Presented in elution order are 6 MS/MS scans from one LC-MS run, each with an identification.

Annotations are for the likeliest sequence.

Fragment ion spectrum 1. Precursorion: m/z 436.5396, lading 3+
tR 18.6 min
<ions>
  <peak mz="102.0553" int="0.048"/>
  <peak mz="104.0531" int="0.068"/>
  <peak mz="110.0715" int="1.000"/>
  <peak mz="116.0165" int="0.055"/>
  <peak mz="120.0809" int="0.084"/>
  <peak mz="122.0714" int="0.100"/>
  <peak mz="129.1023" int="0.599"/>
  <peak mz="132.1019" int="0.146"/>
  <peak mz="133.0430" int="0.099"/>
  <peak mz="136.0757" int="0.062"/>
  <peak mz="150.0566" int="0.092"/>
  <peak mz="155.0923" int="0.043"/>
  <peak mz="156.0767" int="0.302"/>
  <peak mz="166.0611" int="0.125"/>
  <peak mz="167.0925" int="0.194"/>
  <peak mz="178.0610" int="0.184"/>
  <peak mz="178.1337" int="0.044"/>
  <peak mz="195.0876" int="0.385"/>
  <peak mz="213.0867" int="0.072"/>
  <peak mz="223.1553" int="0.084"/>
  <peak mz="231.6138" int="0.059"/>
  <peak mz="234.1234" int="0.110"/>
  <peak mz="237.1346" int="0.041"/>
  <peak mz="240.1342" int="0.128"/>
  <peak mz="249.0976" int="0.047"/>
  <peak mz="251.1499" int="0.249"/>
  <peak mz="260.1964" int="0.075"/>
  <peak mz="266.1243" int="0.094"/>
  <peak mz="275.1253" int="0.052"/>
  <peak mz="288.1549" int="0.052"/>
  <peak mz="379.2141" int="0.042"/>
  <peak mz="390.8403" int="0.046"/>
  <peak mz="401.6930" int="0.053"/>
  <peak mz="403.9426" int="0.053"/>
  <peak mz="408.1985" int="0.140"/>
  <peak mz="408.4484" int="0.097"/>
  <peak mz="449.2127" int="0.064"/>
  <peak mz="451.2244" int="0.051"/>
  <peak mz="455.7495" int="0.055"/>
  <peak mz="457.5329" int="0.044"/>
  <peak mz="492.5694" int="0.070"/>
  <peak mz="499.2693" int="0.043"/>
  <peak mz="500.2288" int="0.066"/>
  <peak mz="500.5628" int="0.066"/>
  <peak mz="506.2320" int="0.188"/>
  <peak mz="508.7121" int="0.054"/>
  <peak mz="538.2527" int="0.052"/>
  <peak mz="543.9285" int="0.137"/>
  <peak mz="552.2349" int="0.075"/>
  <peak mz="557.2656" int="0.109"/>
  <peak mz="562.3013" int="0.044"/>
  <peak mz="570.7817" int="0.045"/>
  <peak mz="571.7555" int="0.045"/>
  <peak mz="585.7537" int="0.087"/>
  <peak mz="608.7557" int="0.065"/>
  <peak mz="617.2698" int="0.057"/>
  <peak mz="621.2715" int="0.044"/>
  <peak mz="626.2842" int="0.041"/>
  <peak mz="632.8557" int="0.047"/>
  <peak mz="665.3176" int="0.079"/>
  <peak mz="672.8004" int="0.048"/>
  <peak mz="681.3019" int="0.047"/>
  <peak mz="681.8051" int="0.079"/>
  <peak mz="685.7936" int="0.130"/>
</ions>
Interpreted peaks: 156.0767 is y1 +H, 552.2349 is y4 +MQH, 665.3176 is y5 +I, 401.6930 is y6++ +H, 451.2244 is y7++ +V, 557.2656 is y9++ +PD, 195.0876 is b2 +GH, 506.2320 is b5 +PDV, 275.1253 is y2-H2O, 500.2288 is y8-NH3++, 167.0925 is a2, 449.2127 is int. HPDV, 562.3013 is int. PDVHI, 104.0531 is immonium M, 110.0715 is immonium H
Possible identities:
* GHPDVHIMQHH, probability 0.99

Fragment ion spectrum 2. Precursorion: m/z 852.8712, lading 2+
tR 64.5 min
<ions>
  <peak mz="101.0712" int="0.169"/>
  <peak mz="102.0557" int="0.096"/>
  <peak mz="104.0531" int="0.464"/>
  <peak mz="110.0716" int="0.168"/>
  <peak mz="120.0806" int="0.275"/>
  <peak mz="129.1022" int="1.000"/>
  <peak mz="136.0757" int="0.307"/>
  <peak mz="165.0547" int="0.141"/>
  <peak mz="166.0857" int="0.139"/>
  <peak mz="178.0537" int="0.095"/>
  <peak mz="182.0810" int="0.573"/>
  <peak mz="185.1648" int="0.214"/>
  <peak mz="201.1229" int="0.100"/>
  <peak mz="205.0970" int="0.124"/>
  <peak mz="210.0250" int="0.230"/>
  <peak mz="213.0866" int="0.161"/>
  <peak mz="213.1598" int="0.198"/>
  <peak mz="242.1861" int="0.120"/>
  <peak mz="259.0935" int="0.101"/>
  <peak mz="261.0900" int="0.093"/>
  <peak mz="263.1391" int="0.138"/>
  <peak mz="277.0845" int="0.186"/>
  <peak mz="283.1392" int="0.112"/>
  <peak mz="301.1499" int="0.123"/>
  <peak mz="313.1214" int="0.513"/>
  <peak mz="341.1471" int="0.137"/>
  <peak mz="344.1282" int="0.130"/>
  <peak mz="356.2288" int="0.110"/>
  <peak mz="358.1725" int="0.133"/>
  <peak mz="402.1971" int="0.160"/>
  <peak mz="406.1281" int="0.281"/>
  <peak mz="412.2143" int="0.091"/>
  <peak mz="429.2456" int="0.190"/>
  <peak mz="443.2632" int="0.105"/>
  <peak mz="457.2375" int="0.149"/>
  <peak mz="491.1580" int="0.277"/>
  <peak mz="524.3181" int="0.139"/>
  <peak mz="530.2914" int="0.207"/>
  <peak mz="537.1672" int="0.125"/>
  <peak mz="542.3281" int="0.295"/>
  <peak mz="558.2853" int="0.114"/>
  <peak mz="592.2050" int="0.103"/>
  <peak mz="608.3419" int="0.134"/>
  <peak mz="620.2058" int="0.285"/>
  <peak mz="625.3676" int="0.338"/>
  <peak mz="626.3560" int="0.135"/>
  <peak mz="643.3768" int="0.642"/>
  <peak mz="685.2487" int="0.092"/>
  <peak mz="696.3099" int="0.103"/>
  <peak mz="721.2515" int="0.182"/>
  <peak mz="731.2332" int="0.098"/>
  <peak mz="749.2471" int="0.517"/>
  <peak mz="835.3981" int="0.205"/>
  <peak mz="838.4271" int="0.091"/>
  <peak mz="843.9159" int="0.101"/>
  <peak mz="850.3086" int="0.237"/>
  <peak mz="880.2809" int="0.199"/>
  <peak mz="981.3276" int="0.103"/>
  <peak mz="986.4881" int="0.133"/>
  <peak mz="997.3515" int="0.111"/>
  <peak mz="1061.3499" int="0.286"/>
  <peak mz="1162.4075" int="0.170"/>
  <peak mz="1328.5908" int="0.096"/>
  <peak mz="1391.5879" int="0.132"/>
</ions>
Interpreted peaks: 182.0810 is y1 +Y, 313.1214 is y2 +M, 1162.4075 is y9, 242.1861 is b2 +IK, 356.2288 is b3 +N, 443.2632 is b4 +S, 542.3281 is b5 +V, 643.3768 is b6 +T, 986.4881 is b9 +PDM, 696.3099 is b12++ +M(ox)EE, 524.3181 is b5-H2O, 625.3676 is b6-H2O, 626.3560 is b6-NH3, 838.4271 is b8-NH3, 283.1392 is int. NSV-H2O, 301.1499 is int. NSV, 344.1282 is int. PDM, 402.1971 is int. NSVT, 406.1281 is int. M(ox)EE, 429.2456 is int. KNSV, 537.1672 is int. MM(ox)EE, 620.2058 is int. PDMM(ox)E, 749.2471 is int. PDMM(ox)EE, 102.0557 is immonium E, 104.0531 is immonium M, 136.0757 is immonium Y
Possible identities:
* IKNSVTPDMM(ox)EEMY picked at isotope +1, probability 0.90
* IKNSVTPDM(ox)MEEMY picked at isotope +1, probability 0.05

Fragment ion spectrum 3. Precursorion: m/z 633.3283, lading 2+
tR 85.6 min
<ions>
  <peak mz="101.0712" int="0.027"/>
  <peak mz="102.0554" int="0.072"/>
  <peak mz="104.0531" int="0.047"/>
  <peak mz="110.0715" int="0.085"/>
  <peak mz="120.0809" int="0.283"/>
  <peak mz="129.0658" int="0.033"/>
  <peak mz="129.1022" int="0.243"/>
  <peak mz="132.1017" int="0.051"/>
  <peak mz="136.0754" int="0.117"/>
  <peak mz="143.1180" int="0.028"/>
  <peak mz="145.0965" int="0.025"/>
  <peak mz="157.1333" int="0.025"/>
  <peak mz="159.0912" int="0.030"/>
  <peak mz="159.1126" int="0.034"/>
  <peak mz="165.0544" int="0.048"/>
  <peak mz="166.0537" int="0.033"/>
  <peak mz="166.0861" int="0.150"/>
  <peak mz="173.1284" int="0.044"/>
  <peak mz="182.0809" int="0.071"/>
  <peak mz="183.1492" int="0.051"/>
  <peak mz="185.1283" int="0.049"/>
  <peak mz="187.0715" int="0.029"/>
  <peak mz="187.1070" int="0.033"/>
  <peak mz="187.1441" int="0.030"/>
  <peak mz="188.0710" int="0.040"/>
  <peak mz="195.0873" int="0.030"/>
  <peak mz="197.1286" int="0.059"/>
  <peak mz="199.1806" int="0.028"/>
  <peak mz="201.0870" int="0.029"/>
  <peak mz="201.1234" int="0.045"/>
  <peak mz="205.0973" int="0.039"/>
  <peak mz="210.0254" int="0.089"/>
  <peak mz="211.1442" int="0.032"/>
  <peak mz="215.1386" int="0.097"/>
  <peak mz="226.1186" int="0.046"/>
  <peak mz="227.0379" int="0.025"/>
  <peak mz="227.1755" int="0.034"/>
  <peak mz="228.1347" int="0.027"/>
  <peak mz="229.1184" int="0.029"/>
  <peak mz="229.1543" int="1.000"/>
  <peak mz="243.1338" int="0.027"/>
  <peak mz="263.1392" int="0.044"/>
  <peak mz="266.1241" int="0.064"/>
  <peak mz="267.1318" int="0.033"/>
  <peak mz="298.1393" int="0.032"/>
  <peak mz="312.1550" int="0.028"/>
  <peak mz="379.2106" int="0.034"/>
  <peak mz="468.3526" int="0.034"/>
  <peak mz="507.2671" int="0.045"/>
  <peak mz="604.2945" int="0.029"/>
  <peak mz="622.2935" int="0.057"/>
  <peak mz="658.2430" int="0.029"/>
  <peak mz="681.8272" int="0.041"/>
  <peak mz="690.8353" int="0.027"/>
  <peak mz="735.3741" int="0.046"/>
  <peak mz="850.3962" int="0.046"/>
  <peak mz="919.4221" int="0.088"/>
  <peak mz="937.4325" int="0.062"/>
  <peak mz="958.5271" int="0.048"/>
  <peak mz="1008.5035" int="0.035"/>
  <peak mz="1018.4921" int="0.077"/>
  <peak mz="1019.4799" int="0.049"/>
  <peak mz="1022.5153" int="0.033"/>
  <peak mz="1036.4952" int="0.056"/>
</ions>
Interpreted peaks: 132.1017 is y1 +L, 229.1543 is y2 +P, 195.0873 is b2 +GH, 266.1241 is b3 +A, 379.2106 is b4 +L, 507.2671 is b5 +Q, 622.2935 is b6 +D, 735.3741 is b7 +L, 850.3962 is b8 +D, 937.4325 is b9 +S, 1036.4952 is b10 +V, 211.1442 is y2-H2O, 919.4221 is b9-H2O, 1018.4921 is b10-H2O, 1019.4799 is b10-NH3, 1008.5035 is a10, 157.1333 is int. AL-CO, 159.1126 is int. SV-CO, 185.1283 is int. AL, 187.1070 is int. SV, 197.1286 is int. VP, 201.1234 is int. DL-CO, 229.1184 is int. DL, 101.0712 is immonium Q, 110.0715 is immonium H
Possible identities:
* GHALQDLDSVPL picked at isotope +1, probability 0.99

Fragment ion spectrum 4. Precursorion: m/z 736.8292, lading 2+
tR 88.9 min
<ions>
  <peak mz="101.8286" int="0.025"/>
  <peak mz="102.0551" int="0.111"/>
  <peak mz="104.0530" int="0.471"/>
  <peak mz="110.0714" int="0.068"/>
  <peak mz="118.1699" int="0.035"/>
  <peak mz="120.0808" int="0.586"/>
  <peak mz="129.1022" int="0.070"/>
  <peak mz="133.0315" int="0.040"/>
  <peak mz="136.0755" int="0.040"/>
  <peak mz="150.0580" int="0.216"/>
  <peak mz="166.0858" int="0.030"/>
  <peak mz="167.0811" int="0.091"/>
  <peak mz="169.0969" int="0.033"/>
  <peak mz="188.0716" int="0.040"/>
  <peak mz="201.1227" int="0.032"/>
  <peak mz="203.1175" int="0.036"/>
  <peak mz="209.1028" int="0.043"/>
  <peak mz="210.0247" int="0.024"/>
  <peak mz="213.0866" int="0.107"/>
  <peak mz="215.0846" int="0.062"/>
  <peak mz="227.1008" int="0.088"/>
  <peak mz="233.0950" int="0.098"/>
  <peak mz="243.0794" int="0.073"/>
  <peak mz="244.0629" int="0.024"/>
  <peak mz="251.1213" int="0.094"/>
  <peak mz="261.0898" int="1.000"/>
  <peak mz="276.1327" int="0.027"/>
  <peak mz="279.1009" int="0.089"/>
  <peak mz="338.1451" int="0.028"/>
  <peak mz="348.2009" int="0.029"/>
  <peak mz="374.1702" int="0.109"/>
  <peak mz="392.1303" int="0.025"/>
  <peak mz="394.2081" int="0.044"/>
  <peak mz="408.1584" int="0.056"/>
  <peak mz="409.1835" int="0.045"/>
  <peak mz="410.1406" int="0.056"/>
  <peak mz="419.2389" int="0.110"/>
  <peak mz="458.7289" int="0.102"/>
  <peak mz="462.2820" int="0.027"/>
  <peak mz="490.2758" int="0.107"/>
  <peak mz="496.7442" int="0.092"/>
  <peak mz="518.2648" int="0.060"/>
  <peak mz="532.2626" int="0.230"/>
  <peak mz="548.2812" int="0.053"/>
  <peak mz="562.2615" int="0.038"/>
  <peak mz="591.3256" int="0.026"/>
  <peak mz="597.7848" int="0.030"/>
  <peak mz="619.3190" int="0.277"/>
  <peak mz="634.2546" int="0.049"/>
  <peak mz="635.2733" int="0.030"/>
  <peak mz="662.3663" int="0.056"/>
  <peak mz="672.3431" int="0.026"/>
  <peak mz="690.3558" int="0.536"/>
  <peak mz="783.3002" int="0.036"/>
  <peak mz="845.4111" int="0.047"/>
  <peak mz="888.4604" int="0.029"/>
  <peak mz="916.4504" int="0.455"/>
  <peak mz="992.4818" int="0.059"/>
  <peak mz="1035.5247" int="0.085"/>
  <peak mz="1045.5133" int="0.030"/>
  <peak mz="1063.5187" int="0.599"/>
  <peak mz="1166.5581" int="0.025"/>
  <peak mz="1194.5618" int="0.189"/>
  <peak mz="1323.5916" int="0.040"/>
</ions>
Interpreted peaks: 150.0580 is y1 +M, 279.1009 is y2 +E, 410.1406 is y3 +M, 783.3002 is y6 +PEF, 169.0969 is b2 +AP, 419.2389 is b4 +IH, 490.2758 is b5 +A, 619.3190 is b6 +E, 690.3558 is b7 +A, 394.2081 is b8++ +P, 916.4504 is b9 +E, 458.7289 is b9++, 1063.5187 is b10 +F, 532.2626 is b10++, 1194.5618 is b11 +M, 597.7848 is b11++, 1323.5916 is b12 +E, 261.0898 is y2-H2O, 392.1303 is y3-H2O, 672.3431 is b7-H2O, 1045.5133 is b10-H2O, 462.2820 is a5, 591.3256 is a6, 888.4604 is a9, 1035.5247 is a10, 1166.5581 is a11, 209.1028 is int. HA, 227.1008 is int. PE, 338.1451 is int. HAE, 348.2009 is int. PIH, 374.1702 is int. PEF, 408.1584 is int. EFM, 409.1835 is int. HAEA, 548.2812 is int. PIHAE, 634.2546 is int. PEFME, 102.0551 is immonium E, 104.0530 is immonium M, 110.0714 is immonium H, 120.0808 is immonium F
Possible identities:
* APIHAEAPEFMEM, probability 0.99

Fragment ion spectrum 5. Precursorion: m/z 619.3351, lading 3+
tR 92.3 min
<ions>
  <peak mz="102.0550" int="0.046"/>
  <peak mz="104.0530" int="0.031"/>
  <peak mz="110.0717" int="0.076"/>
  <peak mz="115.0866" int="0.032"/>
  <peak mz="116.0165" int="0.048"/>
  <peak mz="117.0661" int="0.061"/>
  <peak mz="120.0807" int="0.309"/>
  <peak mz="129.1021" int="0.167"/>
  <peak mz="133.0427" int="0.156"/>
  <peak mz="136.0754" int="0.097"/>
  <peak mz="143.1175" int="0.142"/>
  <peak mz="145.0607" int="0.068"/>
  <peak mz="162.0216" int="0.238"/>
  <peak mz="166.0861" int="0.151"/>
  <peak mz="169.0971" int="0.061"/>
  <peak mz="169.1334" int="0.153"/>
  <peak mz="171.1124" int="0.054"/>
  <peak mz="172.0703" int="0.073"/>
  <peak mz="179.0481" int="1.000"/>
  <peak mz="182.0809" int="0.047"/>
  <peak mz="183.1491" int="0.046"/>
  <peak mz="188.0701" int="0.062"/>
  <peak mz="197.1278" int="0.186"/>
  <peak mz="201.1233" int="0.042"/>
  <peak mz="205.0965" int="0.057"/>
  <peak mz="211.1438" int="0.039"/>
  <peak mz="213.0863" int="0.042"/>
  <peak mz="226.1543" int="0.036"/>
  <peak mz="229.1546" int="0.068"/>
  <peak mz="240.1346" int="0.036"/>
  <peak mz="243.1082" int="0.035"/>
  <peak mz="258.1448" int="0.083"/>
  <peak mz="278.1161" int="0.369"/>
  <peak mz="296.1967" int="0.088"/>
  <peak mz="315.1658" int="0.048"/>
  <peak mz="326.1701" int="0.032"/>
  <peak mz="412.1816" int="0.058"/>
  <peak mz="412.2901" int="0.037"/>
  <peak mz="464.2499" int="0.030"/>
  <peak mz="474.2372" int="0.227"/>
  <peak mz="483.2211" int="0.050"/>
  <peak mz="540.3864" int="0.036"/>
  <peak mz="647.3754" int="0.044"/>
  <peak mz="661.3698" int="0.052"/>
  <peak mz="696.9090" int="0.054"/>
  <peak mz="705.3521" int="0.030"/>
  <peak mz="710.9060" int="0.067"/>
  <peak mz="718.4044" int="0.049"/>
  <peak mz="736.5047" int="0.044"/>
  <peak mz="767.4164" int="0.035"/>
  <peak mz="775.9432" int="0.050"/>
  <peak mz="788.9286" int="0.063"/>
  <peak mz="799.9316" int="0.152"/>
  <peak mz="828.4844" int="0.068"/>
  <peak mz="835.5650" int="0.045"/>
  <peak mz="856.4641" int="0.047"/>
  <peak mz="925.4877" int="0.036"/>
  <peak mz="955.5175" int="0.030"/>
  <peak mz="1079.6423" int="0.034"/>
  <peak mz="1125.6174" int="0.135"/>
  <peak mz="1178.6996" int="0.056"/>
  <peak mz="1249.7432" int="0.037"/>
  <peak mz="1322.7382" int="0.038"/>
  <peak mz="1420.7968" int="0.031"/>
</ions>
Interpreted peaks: 179.0481 is y1 +C(cam), 278.1161 is y2 +V, 474.2372 is y4 +PV, 799.9316 is y15++, 145.0607 is b2 +SG, 258.1448 is b3 +I, 315.1658 is b4 +G, 240.1346 is b3-H2O, 412.1816 is b5-NH3, 483.2211 is b6-NH3, 117.0661 is a2, 243.1082 is int. GNA, 296.1967 is int. PVV, 412.2901 is int. KLGI, 133.0427 is immonium C(cam)
Possible identities:
* SGIGNADDLKKLGIPVVC(cam), probability 0.90

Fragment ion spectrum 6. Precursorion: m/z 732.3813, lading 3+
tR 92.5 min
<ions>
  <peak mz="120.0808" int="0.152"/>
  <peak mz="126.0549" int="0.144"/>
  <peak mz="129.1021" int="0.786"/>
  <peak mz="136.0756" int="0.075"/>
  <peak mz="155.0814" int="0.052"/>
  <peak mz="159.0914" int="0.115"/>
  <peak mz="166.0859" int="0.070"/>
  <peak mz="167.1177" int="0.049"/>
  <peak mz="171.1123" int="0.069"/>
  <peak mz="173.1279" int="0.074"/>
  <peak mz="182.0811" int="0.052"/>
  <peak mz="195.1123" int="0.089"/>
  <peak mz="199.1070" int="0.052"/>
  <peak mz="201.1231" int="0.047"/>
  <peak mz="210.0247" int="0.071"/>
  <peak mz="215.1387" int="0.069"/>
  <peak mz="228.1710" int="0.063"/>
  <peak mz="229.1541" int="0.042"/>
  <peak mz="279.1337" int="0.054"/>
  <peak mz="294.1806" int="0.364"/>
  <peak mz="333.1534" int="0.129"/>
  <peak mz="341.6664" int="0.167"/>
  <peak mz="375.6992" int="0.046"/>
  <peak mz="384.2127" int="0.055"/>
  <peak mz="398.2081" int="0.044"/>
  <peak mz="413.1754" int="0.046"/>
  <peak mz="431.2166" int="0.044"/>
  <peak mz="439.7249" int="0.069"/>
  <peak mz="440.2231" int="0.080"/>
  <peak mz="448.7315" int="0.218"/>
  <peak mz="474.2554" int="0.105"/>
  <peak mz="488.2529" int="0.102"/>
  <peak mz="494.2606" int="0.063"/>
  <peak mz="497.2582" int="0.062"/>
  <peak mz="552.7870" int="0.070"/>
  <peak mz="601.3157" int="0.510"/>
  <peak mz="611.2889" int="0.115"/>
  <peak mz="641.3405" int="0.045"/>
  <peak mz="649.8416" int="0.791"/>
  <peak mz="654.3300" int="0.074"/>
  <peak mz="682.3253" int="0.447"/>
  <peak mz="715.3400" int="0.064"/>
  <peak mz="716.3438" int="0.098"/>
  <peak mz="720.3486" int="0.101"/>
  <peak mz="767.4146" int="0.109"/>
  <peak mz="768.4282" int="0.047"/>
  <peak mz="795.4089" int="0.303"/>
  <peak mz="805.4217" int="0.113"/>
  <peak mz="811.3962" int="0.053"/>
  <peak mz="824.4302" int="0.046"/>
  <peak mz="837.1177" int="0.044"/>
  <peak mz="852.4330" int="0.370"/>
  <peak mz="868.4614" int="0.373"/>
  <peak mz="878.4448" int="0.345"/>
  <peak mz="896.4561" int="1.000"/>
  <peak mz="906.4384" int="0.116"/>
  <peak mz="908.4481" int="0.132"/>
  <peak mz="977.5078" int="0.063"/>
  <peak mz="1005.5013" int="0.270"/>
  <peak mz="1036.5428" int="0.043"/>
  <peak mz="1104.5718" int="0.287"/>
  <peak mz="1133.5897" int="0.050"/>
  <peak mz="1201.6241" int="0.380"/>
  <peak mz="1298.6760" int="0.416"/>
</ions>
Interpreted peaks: 166.0859 is y1 +F, 294.1806 is y2 +K, 805.4217 is y6, 1104.5718 is y9 +PTT, 552.7870 is y9++, 1201.6241 is y10 +P, 601.3157 is y10++, 1298.6760 is y11 +P, 649.8416 is y11++, 611.2889 is b6, 682.3253 is b7 +A, 341.6664 is b7++, 795.4089 is b8 +L, 398.2081 is b8++, 896.4561 is b9 +T, 448.7315 is b9++, 497.2582 is b10++ +P, 333.1534 is b7-NH3++, 878.4448 is b9-H2O, 439.7249 is b9-H2O++, 440.2231 is b9-NH3++, 488.2529 is b10-H2O++, 654.3300 is a7, 767.4146 is a8, 868.4614 is a9, 155.0814 is int. GP, 167.1177 is int. PP-CO, 171.1123 is int. TP-CO, 195.1123 is int. PP, 199.1070 is int. TP, 215.1387 is int. LT, 228.1710 is int. VK, 494.2606 is int. PPPTT, 120.0808 is immonium F, 159.0914 is immonium W
Possible identities:
* ARDGPNALTPPPTTPEWVKF picked at isotope +1, probability 0.90

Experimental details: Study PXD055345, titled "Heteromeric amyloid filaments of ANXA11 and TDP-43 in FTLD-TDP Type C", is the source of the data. The origin of the sample is Homo sapiens. Experimental condition: material: prefrontal cortex, sarkosyl-insoluble filament extract; clinical group: FTLD-TDP type C; extract: sarkosyl-insoluble, chymotrypsin digest; fraction: 2. The proteins underwent chymotrypsin digestion. Recorded with HCD fragmentation (instrument: Q Exactive Plus).